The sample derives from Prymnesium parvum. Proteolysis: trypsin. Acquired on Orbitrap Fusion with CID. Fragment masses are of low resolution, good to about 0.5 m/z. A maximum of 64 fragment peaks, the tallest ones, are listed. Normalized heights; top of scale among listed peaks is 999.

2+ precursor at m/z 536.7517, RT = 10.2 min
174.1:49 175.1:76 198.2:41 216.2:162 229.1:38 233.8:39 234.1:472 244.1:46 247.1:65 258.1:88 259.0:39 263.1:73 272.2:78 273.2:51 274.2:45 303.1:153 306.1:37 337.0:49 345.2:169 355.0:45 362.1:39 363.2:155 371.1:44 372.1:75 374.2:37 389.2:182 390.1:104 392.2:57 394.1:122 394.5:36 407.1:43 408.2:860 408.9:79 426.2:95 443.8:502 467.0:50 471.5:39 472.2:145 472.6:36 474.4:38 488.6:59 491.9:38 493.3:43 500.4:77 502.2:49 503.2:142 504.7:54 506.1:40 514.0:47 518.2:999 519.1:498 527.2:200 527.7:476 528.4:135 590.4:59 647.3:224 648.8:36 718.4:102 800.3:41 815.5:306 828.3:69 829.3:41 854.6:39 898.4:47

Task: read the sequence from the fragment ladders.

The precursor ion (m/z 536.7517, charge 2+) has a neutral mass of 1071.489 Da.

y ions in order from the C-terminus, measured from water plus a proton (19.018):
y1 175.1: +156.1 = R
y2 303.1: +128.0 = K/Q
y3 374.2: +71.1 = A
y4 503.2: +129.0 = E
y5 590.4: +87.2 = S
y6 647.3: +56.9 = G
y7 718.4: +71.1 = A
y8 815.5: +97.1 = P
The gap from the last y ion to the whole peptide (MH+) is 257.0, which corresponds to a gap that may be A + W, or C(+57.02) + P, or E + K/Q, or R + T (this step gives no order)

b series read N-terminus first; origin at a proton (1.007):
b? 258.1: +257.1 = a gap that may be A + W, or C(+57.02) + P, or E + K/Q, or R + T (this step gives no order)
b? 426.2: +168.1 = a gap that may be A + P (this step gives no order)
b? 898.4: +472.2 = a stretch that the mass alone does not identify
Remainder from the last b ion to MH+ minus water: 156.1 = R

The steps fix {257.1}PAGSEA(K/Q)R, where a mass stands for residues that they leave open.

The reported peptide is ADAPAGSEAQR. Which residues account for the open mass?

Gap 257.1 -> ADA (257.101)
Its calculated mass is 1071.495 Da, and the precursor gives 1071.489.

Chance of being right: 99%
Ions assigned: [(175.1, "y1"), (258.1, "b3"), (303.1, "y2"), (337.0, "b4-18"), (374.2, "y3"), (408.2, "y8^2+ or b5-18"), (426.2, "b5"), (443.8, "y9^2+"), (503.2, "y4"), (527.7, "precursor-18^2+"), (590.4, "y5"), (647.3, "y6"), (718.4, "y7"), (815.5, "y8"), (898.4, "b10")]